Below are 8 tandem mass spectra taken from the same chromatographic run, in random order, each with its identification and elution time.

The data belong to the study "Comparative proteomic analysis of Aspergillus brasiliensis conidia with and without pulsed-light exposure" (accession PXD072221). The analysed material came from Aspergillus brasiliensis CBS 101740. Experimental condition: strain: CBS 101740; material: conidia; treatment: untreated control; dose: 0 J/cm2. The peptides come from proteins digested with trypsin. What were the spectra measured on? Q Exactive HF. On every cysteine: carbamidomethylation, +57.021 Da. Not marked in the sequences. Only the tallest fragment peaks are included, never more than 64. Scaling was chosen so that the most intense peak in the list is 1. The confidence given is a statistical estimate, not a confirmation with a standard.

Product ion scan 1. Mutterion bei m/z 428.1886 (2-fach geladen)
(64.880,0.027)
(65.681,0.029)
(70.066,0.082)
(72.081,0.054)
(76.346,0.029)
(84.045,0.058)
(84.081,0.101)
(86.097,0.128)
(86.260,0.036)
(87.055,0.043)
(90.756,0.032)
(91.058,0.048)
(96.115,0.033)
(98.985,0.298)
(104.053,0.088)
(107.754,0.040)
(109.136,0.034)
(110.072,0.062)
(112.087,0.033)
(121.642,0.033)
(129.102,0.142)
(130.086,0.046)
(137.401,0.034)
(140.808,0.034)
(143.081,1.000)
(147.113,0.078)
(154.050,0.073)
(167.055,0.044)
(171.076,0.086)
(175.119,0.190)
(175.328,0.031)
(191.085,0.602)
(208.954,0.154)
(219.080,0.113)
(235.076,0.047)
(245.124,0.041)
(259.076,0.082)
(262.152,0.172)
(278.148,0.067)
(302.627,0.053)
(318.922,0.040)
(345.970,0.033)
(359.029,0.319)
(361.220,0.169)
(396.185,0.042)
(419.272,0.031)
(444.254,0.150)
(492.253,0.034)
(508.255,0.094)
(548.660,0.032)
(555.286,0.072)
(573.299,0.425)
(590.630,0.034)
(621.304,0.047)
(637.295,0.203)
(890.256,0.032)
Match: SMEM[+15.9949]VSR
Certainty: 98%
Competing matches: -
Annotated peaks: 191.085 is a2 | 573.299 is y5-CH4SO | 637.295 is y5 | 175.119 is y1 | 262.152 is y2 | 361.220 is y3 | 444.254 is y4-CH4SO | 219.080 is b2 | 508.255 is y4 | 104.053 is imm(M) | 84.045 is imm(E-H2O) | 72.081 is imm(V) | 245.124 is y2-NH3 | 112.087 is imm(R-NH3)
Eluted at 7.3 min

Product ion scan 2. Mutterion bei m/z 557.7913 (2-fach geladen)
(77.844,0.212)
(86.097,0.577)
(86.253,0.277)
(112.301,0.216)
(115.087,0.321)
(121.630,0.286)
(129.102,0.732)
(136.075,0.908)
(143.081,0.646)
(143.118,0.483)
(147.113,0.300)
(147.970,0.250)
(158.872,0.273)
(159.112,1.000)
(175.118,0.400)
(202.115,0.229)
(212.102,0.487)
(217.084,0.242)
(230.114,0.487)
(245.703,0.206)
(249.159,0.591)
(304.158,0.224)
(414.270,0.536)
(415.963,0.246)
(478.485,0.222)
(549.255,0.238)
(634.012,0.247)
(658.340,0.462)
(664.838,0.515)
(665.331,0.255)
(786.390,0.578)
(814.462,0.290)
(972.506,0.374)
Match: AASVQDEPAVK
Certainty: 99%
Competing matches: -
Annotated peaks: 129.102 is y1-H2O | 143.081 is b2 | 786.390 is y7 | 414.270 is y4 | 212.102 is b3-H2O | 230.114 is b3 | 658.340 is y6 | 972.506 is y9 | 115.087 is a2 | 147.113 is y1 | 202.115 is a3
Eluted at 13.7 min

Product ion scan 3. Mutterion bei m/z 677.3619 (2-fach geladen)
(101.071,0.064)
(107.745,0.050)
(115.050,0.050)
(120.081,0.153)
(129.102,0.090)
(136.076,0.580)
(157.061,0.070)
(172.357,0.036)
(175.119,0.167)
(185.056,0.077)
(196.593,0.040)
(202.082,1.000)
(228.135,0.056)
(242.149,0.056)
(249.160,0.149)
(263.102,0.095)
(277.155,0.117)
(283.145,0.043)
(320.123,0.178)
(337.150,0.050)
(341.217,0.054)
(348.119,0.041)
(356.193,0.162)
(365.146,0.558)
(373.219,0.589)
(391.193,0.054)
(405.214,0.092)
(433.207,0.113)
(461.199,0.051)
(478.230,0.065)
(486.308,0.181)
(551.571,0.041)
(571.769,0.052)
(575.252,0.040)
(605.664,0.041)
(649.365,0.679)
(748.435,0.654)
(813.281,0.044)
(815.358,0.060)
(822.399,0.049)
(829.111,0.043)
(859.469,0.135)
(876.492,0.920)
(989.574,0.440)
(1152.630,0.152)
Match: SNYLQVYIPTR
Certainty: 99%
Competing matches: -
Annotated peaks: 202.082 is b2 | 876.492 is y7 | 649.365 is y5 | 748.435 is y6 | 373.219 is y3 | 136.076 is imm(Y) | 365.146 is b3 | 989.574 is y8 | 486.308 is y4 | 175.119 is y1 | 356.193 is y3-NH3 | 1152.630 is y9 | 249.160 is internal YL-CO | 859.469 is y7-NH3 | 277.155 is internal YL | 405.214 is internal YLQ | 185.056 is b2-NH3 | 478.230 is b4 | 101.071 is imm(Q) | 228.135 is internal QV | 242.149 is internal LQ | 341.217 is internal LQV | 461.199 is b4-NH3 | 337.150 is a3 | 348.119 is b3-NH3
Eluted at 59.3 min

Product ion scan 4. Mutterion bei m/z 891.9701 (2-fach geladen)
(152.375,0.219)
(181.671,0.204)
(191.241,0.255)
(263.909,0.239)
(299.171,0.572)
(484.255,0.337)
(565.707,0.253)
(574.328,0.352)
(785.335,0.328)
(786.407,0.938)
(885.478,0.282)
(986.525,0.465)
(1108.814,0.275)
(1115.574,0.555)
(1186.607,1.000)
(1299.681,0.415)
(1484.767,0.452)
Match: NALNALAETVPDAAERK
Certainty: 99%
Competing matches: -
Annotated peaks: 1186.607 is y11 | 786.407 is y7 | 299.171 is b3 | 1115.574 is y10 | 986.525 is y9 | 1484.767 is y14 | 1299.681 is y12 | 574.328 is y5 | 484.255 is b5 | 885.478 is y8
Eluted at 48.4 min

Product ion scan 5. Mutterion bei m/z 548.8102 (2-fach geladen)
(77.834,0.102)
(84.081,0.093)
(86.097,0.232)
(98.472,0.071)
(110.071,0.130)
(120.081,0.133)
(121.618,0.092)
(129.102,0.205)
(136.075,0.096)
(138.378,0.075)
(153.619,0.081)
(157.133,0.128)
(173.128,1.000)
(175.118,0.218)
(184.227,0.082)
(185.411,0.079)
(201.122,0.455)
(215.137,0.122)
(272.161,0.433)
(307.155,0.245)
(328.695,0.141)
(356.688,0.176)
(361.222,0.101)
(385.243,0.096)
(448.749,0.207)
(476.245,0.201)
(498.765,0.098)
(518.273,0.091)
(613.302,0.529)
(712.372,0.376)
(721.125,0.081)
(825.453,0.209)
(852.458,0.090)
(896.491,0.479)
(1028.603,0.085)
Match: TVALVHDVSR
Certainty: 99%
Competing matches: -
Annotated peaks: 173.128 is a2 | 613.302 is y5 | 896.491 is y8 | 201.122 is b2 | 272.161 is b3 | 712.372 is y6 | 307.155 is y5²⁺ | 86.097 is imm(L/I) | 175.118 is y1 | 825.453 is y7 | 448.749 is y8²⁺ | 476.245 is y4 | 356.688 is y6²⁺ | 110.071 is imm(H) | 361.222 is y3 | 385.243 is b4
Eluted at 20.1 min

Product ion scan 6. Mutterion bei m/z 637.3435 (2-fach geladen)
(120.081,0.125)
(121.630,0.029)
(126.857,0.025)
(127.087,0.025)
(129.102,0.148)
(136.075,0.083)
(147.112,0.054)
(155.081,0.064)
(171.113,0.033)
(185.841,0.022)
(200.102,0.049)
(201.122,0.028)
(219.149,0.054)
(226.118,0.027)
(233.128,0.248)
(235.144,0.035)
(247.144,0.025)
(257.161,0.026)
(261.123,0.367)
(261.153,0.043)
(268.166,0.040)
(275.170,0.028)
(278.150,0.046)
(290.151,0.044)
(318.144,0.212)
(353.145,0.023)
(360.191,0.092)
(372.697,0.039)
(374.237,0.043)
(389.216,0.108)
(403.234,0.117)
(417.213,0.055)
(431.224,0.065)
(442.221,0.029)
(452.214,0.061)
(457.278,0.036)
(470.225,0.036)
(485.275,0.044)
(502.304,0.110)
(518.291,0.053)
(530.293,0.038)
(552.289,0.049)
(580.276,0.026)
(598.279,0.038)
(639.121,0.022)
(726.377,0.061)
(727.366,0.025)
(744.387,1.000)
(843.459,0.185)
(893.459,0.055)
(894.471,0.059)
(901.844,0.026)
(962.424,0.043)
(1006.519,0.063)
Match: LGPYVPEGSVQK
Certainty: 99%
Competing matches: -
Annotated peaks: 744.387 is y7 | 261.123 is internal PY | 233.128 is internal PY-CO | 318.144 is internal GPY | 843.459 is y8 | 129.102 is y1-H2O | 403.234 is a4 | 502.304 is a5 | 360.191 is internal PYV | 136.075 is imm(Y) | 431.224 is b4 | 155.081 is internal GP | 1006.519 is y9 | 726.377 is y7-H2O | 417.213 is internal GPYV | 147.112 is y1 | 518.291 is y5 | 552.289 is y10²⁺ | 374.237 is y3 | 268.166 is b3 | 372.697 is y7²⁺ | 598.279 is internal PEGSVQ | 530.293 is b5 | 470.225 is internal PEGSV | 171.113 is b2 | 275.170 is y2 | 257.161 is y2-H2O | 727.366 is y7-NH3 | 127.087 is internal GP-CO
Eluted at 35.1 min

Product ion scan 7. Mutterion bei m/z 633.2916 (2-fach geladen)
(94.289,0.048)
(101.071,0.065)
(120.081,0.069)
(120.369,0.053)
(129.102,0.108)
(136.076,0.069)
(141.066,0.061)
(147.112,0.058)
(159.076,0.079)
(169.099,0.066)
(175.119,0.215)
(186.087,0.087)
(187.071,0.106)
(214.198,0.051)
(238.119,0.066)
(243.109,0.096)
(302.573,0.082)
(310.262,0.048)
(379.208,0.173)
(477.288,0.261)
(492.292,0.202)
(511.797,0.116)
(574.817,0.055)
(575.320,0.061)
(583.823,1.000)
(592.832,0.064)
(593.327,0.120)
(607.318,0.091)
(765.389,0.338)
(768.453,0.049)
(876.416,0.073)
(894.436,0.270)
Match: ADGQEGTDIGFR
Certainty: 99%
Competing matches: -
Annotated peaks: 765.389 is y7 | 894.436 is y8 | 175.119 is y1 | 492.292 is y4 | 379.208 is y3 | 187.071 is b2 | 607.318 is y5 | 159.076 is a2 | 876.416 is y8-H2O | 120.081 is imm(F) | 101.071 is imm(Q)
Eluted at 32.4 min

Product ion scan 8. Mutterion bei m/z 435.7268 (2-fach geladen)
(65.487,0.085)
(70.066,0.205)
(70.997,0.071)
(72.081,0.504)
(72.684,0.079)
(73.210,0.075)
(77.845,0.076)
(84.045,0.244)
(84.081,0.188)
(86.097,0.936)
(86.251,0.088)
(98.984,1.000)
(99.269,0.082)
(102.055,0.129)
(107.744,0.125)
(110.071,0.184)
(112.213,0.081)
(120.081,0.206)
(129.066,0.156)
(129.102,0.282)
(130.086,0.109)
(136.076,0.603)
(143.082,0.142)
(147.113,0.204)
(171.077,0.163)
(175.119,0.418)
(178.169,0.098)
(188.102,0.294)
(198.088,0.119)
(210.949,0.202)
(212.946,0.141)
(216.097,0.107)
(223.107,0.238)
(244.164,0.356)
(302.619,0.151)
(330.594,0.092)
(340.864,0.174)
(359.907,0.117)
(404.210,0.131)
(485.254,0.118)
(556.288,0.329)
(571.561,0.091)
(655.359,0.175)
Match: NTVAYFR
Certainty: 90%
Competing matches: -
Annotated peaks: 136.076 is imm(Y) | 72.081 is imm(V) | 175.119 is y1 | 556.288 is y4 | 188.102 is a2 | 120.081 is imm(F) | 655.359 is y5 | 198.088 is b2-H2O | 485.254 is y3 | 216.097 is b2
Eluted at 27.2 min